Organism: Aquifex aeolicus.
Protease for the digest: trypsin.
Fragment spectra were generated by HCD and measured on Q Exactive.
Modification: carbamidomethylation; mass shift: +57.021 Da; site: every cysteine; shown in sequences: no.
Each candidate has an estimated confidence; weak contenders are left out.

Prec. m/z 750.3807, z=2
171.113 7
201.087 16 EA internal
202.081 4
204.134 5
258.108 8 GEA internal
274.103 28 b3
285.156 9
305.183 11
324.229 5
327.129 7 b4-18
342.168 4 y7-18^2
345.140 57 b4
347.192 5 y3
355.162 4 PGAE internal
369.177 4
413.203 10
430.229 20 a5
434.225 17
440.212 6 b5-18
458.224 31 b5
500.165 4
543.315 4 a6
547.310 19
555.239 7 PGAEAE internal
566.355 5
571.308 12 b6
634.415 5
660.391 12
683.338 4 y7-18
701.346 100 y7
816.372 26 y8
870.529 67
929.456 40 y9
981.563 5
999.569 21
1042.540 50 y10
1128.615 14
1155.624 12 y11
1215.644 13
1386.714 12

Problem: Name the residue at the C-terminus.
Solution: That is lysine (K).

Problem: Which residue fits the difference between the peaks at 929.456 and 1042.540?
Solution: Gap 113.084: leucine or isoleucine (L/I), residue mass 113.084.

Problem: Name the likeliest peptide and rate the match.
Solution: SGEAIIIDPGAEAEK
Probability correct: 99%
Another precursor seems to contribute: IGNSEEPIIIETGK/2 at m/z 750.40, with b2 171.113, y2 204.134, b3 285.156, y3 305.183, y4 434.225, y5 547.310, y6 660.391, y8 870.529, y9 999.569, y10 1128.615, y11 1215.644, y13 1386.714